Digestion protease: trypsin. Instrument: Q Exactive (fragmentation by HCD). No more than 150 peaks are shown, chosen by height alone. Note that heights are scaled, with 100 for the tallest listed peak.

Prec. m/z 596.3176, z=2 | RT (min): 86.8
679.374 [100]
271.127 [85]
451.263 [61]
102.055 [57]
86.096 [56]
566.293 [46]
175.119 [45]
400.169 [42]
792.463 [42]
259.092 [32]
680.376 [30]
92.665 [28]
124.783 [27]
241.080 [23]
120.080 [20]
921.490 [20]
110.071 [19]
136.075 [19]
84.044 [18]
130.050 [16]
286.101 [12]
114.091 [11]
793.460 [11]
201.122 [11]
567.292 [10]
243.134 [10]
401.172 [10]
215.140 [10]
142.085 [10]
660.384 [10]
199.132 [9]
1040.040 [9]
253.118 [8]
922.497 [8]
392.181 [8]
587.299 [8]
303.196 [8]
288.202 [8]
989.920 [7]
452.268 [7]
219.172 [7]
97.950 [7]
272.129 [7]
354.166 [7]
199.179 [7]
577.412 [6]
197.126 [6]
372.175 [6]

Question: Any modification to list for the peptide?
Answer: Yes, formylation on the N-terminus.

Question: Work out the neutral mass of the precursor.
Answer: Computed: 1190.621 Da. Method: (m/z − 1.00728) × 2.

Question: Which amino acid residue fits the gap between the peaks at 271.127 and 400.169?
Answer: They sit 129.042 apart, and that matches glutamate (E) (residue mass 129.043).

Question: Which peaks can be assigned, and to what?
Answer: y1 +R = 175.119 | y2 +L = 288.202 | y3 +Y = 451.263 | y4 +D = 566.293 | y5 +L = 679.374 | y6 +I = 792.463 | y7 +E = 921.490 | b1 +[Formyl]-I = 142.085 | b2 +E = 271.127 | b3 +E = 400.169 | b2-H2O = 253.118 | a1 = 114.091 | a2 = 243.134 | a3 = 372.175 | EE-H2O internal = 241.080 | EE internal = 259.092 | LDY internal = 392.181 | immonium E-H2O = 84.044 | immonium L/I = 86.096 | immonium E = 102.055 | immonium Y = 136.075 | b2+i = 272.129 | b3+i = 401.172 | y3+i = 452.268 | y4+i = 567.292 | y5+i = 680.376 | y6+i = 793.460 | y7+i = 922.497

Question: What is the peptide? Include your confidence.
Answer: [Formyl]-IEEILDYLR
Certainty: 0.90

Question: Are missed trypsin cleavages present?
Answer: Count: 0.